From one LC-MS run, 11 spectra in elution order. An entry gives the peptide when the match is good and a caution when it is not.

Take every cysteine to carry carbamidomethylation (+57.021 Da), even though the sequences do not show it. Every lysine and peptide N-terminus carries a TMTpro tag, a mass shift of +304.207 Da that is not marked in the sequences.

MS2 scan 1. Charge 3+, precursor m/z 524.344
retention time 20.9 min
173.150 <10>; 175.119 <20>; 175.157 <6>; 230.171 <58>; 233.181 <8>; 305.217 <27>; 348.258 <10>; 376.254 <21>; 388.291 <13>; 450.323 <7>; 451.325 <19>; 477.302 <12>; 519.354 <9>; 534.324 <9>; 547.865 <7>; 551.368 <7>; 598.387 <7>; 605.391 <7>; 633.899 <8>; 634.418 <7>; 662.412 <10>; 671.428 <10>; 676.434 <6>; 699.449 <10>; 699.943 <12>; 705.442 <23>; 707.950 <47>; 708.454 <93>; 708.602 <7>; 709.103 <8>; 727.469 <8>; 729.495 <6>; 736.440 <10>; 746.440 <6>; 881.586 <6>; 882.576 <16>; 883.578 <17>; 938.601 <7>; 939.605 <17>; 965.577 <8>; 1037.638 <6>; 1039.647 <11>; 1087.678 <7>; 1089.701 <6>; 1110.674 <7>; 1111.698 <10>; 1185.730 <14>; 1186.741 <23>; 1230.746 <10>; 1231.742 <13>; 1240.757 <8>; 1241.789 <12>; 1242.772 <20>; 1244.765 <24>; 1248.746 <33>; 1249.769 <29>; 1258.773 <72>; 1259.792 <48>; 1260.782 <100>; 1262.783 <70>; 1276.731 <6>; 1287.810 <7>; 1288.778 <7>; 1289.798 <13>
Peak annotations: 451.325 y1; 519.354 y4^2+; 547.865 y5^2+; 598.387 y6^2+; 376.254 b1; 477.302 b2; 534.324 b3; 348.258 a1; 305.217 tag ion
Proposed peptides: {"ATGPGKK": "90%"}
Chemical formula: C52[13C]21H126N12[15N]6O18
Backbone bonds with an ion: 4 of 6

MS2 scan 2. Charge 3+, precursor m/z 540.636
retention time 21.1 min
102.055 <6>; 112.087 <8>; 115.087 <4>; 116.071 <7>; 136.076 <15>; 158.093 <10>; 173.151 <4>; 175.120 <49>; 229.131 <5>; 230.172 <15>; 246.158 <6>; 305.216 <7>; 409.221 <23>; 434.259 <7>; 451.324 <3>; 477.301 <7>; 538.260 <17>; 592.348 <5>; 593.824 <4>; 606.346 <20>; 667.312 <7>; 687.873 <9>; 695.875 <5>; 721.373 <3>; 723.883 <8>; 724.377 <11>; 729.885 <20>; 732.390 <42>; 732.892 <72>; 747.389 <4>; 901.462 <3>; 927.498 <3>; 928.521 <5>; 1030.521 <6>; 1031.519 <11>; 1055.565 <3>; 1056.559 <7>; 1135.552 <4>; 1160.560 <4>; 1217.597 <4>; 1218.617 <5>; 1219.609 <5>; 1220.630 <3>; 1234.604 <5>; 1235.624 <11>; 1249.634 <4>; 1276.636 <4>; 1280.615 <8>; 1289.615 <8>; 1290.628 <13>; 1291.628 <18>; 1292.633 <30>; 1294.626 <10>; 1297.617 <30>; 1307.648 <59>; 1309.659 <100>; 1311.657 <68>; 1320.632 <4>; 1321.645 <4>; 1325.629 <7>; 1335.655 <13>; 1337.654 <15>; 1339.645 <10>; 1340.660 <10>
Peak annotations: 175.120 y1; 246.158 y2; 409.221 y3; 538.260 y4; 667.312 y5; 593.824 y7^2+; 434.259 b1; 477.301 b3^2+; 606.346 b5^2+; 687.873 b6^2+; 158.093 y1-NH3; 229.131 y2-NH3; 102.055 imm. E; 112.087 imm. R-NH3; 136.076 imm. Y; 305.216 tag ion
Proposed peptides: {"ESKEEYAR": "99%"}
Chemical formula: C58[13C]14H116N14[15N]4O23
Backbone bonds with an ion: 6 of 7

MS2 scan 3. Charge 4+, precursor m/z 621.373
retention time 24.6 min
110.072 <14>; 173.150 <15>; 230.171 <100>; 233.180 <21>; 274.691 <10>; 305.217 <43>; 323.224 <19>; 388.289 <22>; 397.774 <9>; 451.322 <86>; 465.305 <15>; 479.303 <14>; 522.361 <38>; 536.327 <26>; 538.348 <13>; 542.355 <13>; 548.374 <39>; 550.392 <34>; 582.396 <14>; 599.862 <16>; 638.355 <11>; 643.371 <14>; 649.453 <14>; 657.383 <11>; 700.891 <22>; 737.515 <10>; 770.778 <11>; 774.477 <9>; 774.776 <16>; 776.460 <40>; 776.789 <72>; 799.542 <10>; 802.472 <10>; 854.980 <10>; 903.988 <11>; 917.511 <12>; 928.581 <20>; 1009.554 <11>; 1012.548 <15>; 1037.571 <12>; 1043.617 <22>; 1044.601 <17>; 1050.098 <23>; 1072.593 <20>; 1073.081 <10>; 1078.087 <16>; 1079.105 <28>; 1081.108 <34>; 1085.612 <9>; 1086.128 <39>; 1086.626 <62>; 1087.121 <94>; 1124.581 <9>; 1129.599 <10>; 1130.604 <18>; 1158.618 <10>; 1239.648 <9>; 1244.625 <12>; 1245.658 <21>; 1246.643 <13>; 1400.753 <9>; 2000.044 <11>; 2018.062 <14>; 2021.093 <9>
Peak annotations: 451.322 y1; 522.361 y2; 542.355 y4^2+; 599.862 y5^2+; 737.515 b1; 397.774 b2^2+; 479.303 b3^2+; 536.327 b4^2+; 305.217 tag ion
Proposed peptides: {"KGYNVNDEKAK": "90%"}
Chemical formula: C86[13C]28H188N20[15N]8O31
Backbone bonds with an ion: 8 of 10

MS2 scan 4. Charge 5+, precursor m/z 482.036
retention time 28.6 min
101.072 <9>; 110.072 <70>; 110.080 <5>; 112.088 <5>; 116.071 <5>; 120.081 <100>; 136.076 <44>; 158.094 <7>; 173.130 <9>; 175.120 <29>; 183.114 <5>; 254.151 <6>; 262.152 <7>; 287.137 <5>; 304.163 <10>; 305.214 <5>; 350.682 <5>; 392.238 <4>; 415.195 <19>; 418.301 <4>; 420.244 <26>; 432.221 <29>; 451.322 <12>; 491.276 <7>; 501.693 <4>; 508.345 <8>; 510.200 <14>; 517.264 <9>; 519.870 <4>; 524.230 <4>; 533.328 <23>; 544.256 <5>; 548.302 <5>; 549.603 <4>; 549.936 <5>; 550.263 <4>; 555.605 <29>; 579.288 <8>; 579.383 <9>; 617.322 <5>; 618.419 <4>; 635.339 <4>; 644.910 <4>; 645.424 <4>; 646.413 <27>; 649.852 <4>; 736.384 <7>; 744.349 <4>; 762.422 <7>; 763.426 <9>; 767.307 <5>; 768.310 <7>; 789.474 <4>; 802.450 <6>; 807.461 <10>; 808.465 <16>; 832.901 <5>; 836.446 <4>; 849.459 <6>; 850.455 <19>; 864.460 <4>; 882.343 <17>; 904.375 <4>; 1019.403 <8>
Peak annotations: 175.120 y1; 304.163 y2; 432.221 y3; 579.288 y4; 420.244 b1; 533.328 b2; 646.413 b3; 392.238 b4^2+; 517.264 b10^3+; 832.901 b11^2+; 555.605 b11^3+; 158.094 y1-NH3; 287.137 y2-NH3; 415.195 y3-NH3; 618.419 a3; 101.072 imm. Q; 110.072 imm. H; 112.088 imm. R-NH3; 120.081 imm. F; 136.076 imm. Y; 305.214 tag ion
Proposed peptides: {"DLLHNEDRHDDYFQER": "99%"}
Chemical formula: C97[13C]7H153N29[15N]2O35
Backbone bonds with an ion: 10 of 15

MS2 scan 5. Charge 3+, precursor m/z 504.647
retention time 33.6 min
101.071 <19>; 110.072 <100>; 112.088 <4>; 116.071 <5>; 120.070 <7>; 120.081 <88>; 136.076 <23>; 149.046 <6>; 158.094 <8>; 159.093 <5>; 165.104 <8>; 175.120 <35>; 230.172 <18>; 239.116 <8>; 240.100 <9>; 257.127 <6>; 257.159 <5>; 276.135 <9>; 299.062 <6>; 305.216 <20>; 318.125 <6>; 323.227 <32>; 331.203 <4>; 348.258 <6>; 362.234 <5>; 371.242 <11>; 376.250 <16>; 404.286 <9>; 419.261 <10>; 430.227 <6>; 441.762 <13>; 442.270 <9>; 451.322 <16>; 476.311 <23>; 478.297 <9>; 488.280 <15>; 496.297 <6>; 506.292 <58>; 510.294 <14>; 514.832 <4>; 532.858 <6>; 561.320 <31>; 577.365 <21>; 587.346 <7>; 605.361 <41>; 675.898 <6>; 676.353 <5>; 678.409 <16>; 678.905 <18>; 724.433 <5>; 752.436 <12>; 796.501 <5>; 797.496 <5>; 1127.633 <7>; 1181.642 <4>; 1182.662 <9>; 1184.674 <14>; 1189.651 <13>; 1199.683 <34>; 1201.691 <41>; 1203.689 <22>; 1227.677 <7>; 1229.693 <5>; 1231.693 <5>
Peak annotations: 175.120 y1; 561.320 y4; 676.353 y5; 404.286 b1; 476.311 b3^2+; 532.858 b4^2+; 158.094 y1-NH3; 318.125 y2-NH3; 430.227 y3-H2O; 112.088 imm. R-NH3; 305.216 tag ion
Proposed peptides: {"VKDILCR": "90%"}
Chemical formula: C54[13C]14H120N14[15N]4O17S
Backbone bonds with an ion: 5 of 6

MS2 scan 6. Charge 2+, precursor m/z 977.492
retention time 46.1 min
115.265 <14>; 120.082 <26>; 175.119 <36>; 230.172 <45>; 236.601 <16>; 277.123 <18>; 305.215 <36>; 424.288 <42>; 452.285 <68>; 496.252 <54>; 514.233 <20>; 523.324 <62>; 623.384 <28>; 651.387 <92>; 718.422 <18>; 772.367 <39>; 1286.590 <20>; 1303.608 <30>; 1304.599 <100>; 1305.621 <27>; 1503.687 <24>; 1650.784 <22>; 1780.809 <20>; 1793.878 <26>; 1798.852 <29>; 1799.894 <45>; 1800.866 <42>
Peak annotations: 175.119 y1; 496.252 y4; 772.367 y6; 1303.608 y11; 452.285 b1; 523.324 b2; 651.387 b3; 1286.590 y11-NH3; 424.288 a1; 623.384 a3; 120.082 imm. F; 305.215 tag ion
Proposed peptides: {"FAQPGTFEFEYASR": "90%"}
Chemical formula: C85[13C]7H129N19[15N]2O26
Backbone bonds with an ion: 6 of 13

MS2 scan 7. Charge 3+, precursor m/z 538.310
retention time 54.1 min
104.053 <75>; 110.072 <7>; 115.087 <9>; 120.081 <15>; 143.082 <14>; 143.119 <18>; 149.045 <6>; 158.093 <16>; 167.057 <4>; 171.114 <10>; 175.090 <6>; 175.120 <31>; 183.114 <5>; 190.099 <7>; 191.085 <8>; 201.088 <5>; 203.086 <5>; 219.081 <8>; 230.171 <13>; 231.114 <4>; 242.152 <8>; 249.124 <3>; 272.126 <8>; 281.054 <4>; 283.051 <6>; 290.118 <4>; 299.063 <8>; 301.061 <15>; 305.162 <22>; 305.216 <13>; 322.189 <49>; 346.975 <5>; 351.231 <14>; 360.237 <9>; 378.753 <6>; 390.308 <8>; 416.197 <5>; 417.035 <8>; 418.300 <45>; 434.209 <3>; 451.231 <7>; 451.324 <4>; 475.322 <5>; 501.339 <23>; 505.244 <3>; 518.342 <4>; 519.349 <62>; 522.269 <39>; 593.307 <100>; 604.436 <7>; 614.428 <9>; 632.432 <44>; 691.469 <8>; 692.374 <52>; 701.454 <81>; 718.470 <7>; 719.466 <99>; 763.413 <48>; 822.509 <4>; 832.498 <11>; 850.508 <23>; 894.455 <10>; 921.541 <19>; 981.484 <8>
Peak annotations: 175.120 y1; 322.189 y2; 451.231 y3; 522.269 y4; 593.307 y5; 692.374 y6; 763.413 y7; 894.455 y8; 981.484 y9; 418.300 b1; 519.349 b2; 632.432 b3; 719.466 b4; 850.508 b5; 921.541 b6; 158.093 y1-NH3; 305.162 y2-NH3; 434.209 y3-NH3; 505.244 y4-NH3; 501.339 b2-H2O; 614.428 b3-H2O; 701.454 b4-H2O; 832.498 b5-H2O; 390.308 a1; 604.436 a3; 691.469 a4; 822.509 a5; 115.087 internal-AA-CO; 143.082 internal-AA; 143.119 internal-AV-CO; 171.114 internal-AV; 175.090 internal-MA-CO; 191.085 internal-SM-CO; 201.088 internal-AE; 203.086 internal-MA; 219.081 internal-SM; 242.152 internal-AVA; 272.126 internal-AAE; 290.118 internal-SMA; 104.053 imm. M; 120.081 imm. F; 305.216 tag ion
Proposed peptides: {"LTLSMAVAAEFR": "99%"}
Chemical formula: C66[13C]7H122N16[15N]2O20S
Backbone bonds with an ion: 11 of 11

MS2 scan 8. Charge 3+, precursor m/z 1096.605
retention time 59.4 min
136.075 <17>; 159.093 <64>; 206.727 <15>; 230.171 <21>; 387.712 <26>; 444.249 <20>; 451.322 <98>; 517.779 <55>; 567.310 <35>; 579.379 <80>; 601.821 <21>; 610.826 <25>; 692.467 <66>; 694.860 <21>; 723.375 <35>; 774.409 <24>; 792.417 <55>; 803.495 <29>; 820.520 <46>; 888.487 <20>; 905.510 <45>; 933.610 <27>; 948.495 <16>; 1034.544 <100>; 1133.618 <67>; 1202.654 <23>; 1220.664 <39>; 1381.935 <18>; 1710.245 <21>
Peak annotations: 451.322 y1; 579.379 y2; 692.467 y3; 820.520 y4; 933.610 y5; 792.417 b5; 905.510 b6; 1034.544 b7; 1133.618 b8; 1220.664 b9; 803.495 y4-NH3; 774.409 b5-H2O; 888.487 b6-NH3; 1202.654 b9-H2O; 136.075 imm. Y; 159.093 imm. W
Proposed peptides: {"ANTNSLEVSWGAVATADSYLLQLQK": "90%"}
Chemical formula: C134[13C]14H237N33[15N]4O46
Backbone bonds with an ion: 10 of 24

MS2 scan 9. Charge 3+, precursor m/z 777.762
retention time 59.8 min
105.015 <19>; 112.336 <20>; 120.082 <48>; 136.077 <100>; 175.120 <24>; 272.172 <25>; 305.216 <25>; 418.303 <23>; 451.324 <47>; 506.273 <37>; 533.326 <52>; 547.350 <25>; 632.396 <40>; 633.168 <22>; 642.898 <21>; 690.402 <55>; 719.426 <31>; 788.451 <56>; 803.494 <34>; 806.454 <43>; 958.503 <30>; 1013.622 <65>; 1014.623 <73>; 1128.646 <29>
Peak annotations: 175.120 y1; 272.172 y2; 506.273 y4; 690.402 y6; 1013.622 y9; 1128.646 y10; 418.303 b1; 533.326 b2; 632.396 b3; 719.426 b4; 806.454 b5; 788.451 b5-H2O; 120.082 imm. F; 136.077 imm. Y; 305.216 tag ion; 1014.623 y9 M+1
Proposed peptides: {"LDVSSYSFDPLLALYAPR": "99%"}
Chemical formula: C103[13C]7H168N22[15N]2O31
Backbone bonds with an ion: 11 of 17

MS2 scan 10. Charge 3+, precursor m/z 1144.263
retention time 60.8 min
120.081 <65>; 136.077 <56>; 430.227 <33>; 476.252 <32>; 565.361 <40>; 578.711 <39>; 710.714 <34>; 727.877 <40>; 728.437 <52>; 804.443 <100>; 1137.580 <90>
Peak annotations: 565.361 y2; 728.437 y3; 804.443 b4; 1137.580 b7; 727.877 y10-NH3^2+; 120.081 imm. F; 136.077 imm. Y
Proposed peptides: {"LEQEFGEYFTAIVQGDSLEEIYNK": "60%"}

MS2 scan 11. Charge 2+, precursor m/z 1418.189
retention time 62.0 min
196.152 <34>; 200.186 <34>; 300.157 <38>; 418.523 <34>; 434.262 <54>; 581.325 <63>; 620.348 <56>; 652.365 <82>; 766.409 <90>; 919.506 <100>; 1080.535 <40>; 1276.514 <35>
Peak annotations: 620.348 y6; 919.506 y9; 434.262 b1; 581.325 b2; 652.365 b3; 766.409 b4; 300.157 internal-AVE
Proposed peptides: {"EFANPTDDTFMVEDAVEAIGFGR": "90%"}
Chemical formula: C119[13C]7H188N28[15N]2O42S
Backbone bonds with an ion: 6 of 22

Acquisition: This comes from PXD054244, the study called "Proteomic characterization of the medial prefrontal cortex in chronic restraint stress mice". The biological source of the sample is Mus musculus. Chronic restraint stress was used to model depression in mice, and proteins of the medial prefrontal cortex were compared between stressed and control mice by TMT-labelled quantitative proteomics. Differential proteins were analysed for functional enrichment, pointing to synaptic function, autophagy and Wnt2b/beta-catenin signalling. The proteins had been digested by trypsin. Mass spectrometer used: Orbitrap Fusion Lumos.